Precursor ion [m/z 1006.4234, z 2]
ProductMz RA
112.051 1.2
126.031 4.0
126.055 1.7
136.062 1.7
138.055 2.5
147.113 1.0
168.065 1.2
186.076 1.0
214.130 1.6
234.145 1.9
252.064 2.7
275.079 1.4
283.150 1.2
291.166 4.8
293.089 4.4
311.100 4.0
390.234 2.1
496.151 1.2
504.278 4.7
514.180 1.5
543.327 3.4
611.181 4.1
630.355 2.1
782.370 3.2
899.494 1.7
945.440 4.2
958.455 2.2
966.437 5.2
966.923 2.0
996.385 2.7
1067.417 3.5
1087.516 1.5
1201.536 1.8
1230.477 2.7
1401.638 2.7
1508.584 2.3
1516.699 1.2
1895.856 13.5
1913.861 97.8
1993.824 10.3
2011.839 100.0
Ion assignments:
147.113  y1 +K
234.145  y2 +S
291.166  y3 +G
390.234  y4 +V
504.278  y5 +N
782.370  y7 +YD
945.440  y8 +Y
1087.516  y10 +AA
1201.536  y11 +N
1401.638  y13 +SI
1516.699  y14 +D
214.130  b2 +RG
496.151  b4 +S[+79.9663]D
611.181  b5 +D
996.385  b9
1067.417  b10 +A
1230.477  b11 +Y
1508.584  b13 +YD
283.150  b3-98
2011.839  parent
Candidate peptides: {"RGS[+79.9663]DDSINAAYYDNVGSK": "99%"}
Modified residues: phosphorylation on S3
Monoisotopic mass: 2010.8320 Da
Explained intensity: 47%
Bond coverage: 13 of 17
Source protein: Uncharacterized protein (A0A913Y8P7)
Residues: 2297-2314
Neutral mass: 2010.832 Da

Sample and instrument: The sample under study is from Exaiptasia diaphana. Phosphoproteomics of the sea anemone Aiptasia comparing aposymbiotic (symbiont-free) and symbiotic anemones. Digest: trypsin. The peak lists were processed by MaxQuant, which moves fragments of known charge to their 1+ m/z.